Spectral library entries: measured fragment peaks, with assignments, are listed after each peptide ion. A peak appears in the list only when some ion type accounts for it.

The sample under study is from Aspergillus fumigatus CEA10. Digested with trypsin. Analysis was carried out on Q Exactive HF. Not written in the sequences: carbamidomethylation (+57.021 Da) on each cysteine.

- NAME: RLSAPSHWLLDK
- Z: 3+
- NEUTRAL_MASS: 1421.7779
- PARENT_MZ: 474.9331
#1 MZ=129.103, height=59.6, annotation=y1-H2O
#2 MZ=130.087, height=59.5, annotation=y1-NH3
#3 MZ=147.113, height=60.2, annotation=y1
#4 MZ=159.092, height=100.0, annotation=imm. W
#5 MZ=201.125, height=7.1, annotation=internal LS
#6 MZ=262.140, height=41.5, annotation=y2
#7 MZ=272.177, height=22.6, annotation=internal WL-CO
#8 MZ=300.169, height=18.8, annotation=internal WL
#9 MZ=357.222, height=11.3, annotation=b3
#10 MZ=375.221, height=22.3, annotation=y3
#11 MZ=400.266, height=20.8, annotation=a4
#12 MZ=428.262, height=42.0, annotation=b4
#13 MZ=488.307, height=16.0, annotation=y4
#14 MZ=525.305, height=7.1, annotation=b5
#15 MZ=584.351, height=33.2, annotation=a6
#16 MZ=594.335, height=27.5, annotation=b6-H2O
#17 MZ=612.344, height=68.3, annotation=b6
#18 MZ=674.382, height=10.7, annotation=y5
#19 MZ=721.406, height=14.3, annotation=a7
#20 MZ=731.399, height=7.2, annotation=b7-H2O
#21 MZ=749.407, height=39.8, annotation=b7
Certainty: 99%

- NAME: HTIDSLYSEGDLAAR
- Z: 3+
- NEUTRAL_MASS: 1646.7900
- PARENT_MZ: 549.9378
#1 MZ=136.076, height=100.0, annotation=imm. Y
#2 MZ=175.119, height=21.4, annotation=y1
#3 MZ=239.114, height=12.7, annotation=b2
#4 MZ=317.191, height=10.0, annotation=y3
#5 MZ=430.279, height=18.0, annotation=y4
#6 MZ=602.323, height=23.3, annotation=y6
#7 MZ=667.339, height=8.4, annotation=b6
#8 MZ=818.400, height=14.5, annotation=y8
Certainty: 99%

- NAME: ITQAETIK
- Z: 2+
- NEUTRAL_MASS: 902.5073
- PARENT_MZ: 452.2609
#1 MZ=129.102, height=17.7, annotation=y1-H2O
#2 MZ=130.086, height=24.3, annotation=y1-NH3
#3 MZ=147.113, height=33.1, annotation=y1
#4 MZ=187.144, height=100.0, annotation=a2
#5 MZ=197.130, height=13.9, annotation=b2-H2O
#6 MZ=215.138, height=30.4, annotation=b2
#7 MZ=230.113, height=38.2, annotation=internal TQ
#8 MZ=260.196, height=18.7, annotation=y2
#9 MZ=284.124, height=26.6, annotation=internal AET-H2O
#10 MZ=302.134, height=20.6, annotation=internal AET
#11 MZ=361.245, height=40.0, annotation=y3
#12 MZ=397.207, height=13.2, annotation=b4-NH3
#13 MZ=490.289, height=21.2, annotation=y4
#14 MZ=561.323, height=71.5, annotation=y5
#15 MZ=671.370, height=16.2, annotation=y6-H2O
#16 MZ=672.360, height=33.4, annotation=y6-NH3
#17 MZ=689.379, height=32.7, annotation=y6
#18 MZ=790.430, height=69.4, annotation=y7
Certainty: 99%

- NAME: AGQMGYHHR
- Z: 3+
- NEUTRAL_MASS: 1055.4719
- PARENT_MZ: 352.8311
#1 MZ=129.066, height=35.2, annotation=b2
#2 MZ=136.076, height=53.0, annotation=imm. Y
#3 MZ=158.092, height=11.9, annotation=y1-NH3
#4 MZ=175.119, height=100.0, annotation=y1
#5 MZ=312.178, height=49.4, annotation=y2
#6 MZ=449.237, height=32.8, annotation=y3
#7 MZ=669.323, height=36.1, annotation=y5
#8 MZ=800.363, height=19.9, annotation=y6
Certainty: 99%

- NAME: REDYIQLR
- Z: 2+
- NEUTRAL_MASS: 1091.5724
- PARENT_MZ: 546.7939
#1 MZ=136.076, height=100.0, annotation=imm. Y
#2 MZ=158.092, height=34.1, annotation=y1-NH3
#3 MZ=175.119, height=98.7, annotation=y1
#4 MZ=401.177, height=31.7, annotation=b3
#5 MZ=564.240, height=26.5, annotation=b4
#6 MZ=677.323, height=21.8, annotation=b5
Certainty: 99%

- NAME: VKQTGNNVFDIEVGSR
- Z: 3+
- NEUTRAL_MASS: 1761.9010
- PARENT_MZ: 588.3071
#1 MZ=120.081, height=100.0, annotation=imm. F
#2 MZ=158.093, height=25.2, annotation=y1-NH3
#3 MZ=172.072, height=13.1, annotation=internal GN
#4 MZ=175.119, height=44.4, annotation=y1
#5 MZ=228.170, height=20.7, annotation=b2
#6 MZ=263.105, height=13.8, annotation=internal FD
#7 MZ=319.173, height=43.6, annotation=y3
#8 MZ=356.231, height=14.5, annotation=b3
#9 MZ=418.242, height=74.2, annotation=y4
#10 MZ=547.282, height=74.6, annotation=y5
#11 MZ=628.335, height=14.5, annotation=b6
#12 MZ=660.370, height=59.0, annotation=y6
#13 MZ=742.380, height=33.5, annotation=b7
#14 MZ=775.396, height=90.8, annotation=y7
#15 MZ=841.460, height=15.5, annotation=b8
#16 MZ=922.452, height=73.2, annotation=y8
Certainty: 99%